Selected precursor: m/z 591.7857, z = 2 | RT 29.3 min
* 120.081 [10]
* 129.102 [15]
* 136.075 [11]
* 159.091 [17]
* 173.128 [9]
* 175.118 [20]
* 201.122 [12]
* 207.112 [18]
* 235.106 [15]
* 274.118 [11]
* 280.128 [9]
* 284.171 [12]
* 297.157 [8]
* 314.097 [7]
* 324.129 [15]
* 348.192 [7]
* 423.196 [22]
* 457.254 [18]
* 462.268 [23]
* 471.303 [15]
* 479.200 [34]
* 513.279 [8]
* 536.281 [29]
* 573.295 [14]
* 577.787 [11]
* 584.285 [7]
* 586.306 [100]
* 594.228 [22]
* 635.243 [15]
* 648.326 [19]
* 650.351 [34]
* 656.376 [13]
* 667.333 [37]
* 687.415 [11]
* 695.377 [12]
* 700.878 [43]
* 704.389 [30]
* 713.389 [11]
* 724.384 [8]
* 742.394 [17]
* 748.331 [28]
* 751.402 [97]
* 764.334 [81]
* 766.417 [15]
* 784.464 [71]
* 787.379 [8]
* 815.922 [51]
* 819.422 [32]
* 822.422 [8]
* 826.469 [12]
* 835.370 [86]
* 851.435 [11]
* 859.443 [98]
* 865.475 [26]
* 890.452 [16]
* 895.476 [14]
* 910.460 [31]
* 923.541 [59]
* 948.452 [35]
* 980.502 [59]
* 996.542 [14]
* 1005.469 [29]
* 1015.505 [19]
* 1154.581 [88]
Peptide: SFLAGLDGSC(cam)R
Confidence: very strong
Mods: carbamidomethylation on C10
Chemical formula: C49H79N15O17S
Calculated monoisotopic mass: 1181.5499 Da
Explained intensity: 19%
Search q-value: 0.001
Protein match: hydroxymethylbilane synthase (PPAR00522_LOCUS5837, A0A7S0UVE4)
Residues: 282-292
Neutral mass: 1181.557 Da
Fragment annotation: [(120.081, "immonium F"), (175.118, "y(1)"), (207.112, "a(2)"), (235.106, "b(2)"), (348.192, "b(3)"), (479.200, "y(4)"), (594.228, "y(5)"), (764.334, "y(7)"), (835.370, "y(8)"), (948.452, "y(9)")]

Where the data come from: The sample is from Polytomella sp. SAG 198.80. Sample details: strain: SAG 198.80; material: cells; medium: HBP medium with butyrate (1 gC/L); time: exponential growth phase. Proteins were subjected to digestion with trypsin. Instrument = Q Exactive HF.